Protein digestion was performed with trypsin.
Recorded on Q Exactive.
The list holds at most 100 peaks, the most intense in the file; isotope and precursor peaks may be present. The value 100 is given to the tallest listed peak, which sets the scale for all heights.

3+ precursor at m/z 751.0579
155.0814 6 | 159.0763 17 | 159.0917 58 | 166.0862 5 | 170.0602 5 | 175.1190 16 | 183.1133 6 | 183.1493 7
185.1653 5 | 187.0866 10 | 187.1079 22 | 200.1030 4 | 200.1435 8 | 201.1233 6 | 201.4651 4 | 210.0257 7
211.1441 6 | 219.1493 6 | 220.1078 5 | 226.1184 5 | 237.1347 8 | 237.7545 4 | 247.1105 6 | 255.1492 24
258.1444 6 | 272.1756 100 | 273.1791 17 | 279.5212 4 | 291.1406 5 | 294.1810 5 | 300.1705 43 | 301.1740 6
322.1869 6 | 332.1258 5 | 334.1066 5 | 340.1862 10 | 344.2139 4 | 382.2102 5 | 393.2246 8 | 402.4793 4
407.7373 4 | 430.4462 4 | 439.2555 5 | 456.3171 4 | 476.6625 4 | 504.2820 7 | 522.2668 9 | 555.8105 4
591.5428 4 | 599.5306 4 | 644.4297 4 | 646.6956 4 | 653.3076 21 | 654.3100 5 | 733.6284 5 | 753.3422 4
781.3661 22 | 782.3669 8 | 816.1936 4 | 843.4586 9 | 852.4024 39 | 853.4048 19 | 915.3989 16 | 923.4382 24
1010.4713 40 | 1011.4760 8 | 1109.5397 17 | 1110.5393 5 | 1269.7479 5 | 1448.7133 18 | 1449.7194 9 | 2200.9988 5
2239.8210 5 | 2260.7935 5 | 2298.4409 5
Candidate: WIVFKEPLEVSAAQMEAFR
Certainty: very strong
Modified residues: none | Elemental formula: C105H159N25O28S | Theoretical neutral mass: 2250.1507 Da | Precursor mass error: +0.5 ppm | Backbone bonds with an ion: 12 of 18 | Precursor neutral mass: 2250.152 Da | Order taken from the database: W1-I2, V3-E6, P7-E9
Marked peaks: 159.0763 (internal SA), 159.0917 (W immonium), 175.1190 (y1), 183.1493 (internal PL-CO), 187.1079 (internal VS), 200.1030 (internal AQ), 211.1441 (internal PL), 258.1444 (internal KE), 272.1756 (a2), 273.1791 (a2 13C), 300.1705 (b2), 301.1740 (b2 13C), 322.1869 (y2), 332.1258 (internal MEA), 340.1862 (internal EPL), 393.2246 (y3), 439.2555 (internal PLEV), 504.2820 (internal VFKE), 522.2668 (y4), 653.3076 (y5), 654.3100 (y5 13C), 781.3661 (y6), 782.3669 (y6 13C), 852.4024 (y7), 853.4048 (y7 13C), 923.4382 (y8), 1010.4713 (y9), 1011.4760 (y9 13C), 1109.5397 (y10), 1110.5393 (y10 13C), 1448.7133 (y13), 1449.7194 (y13 13C)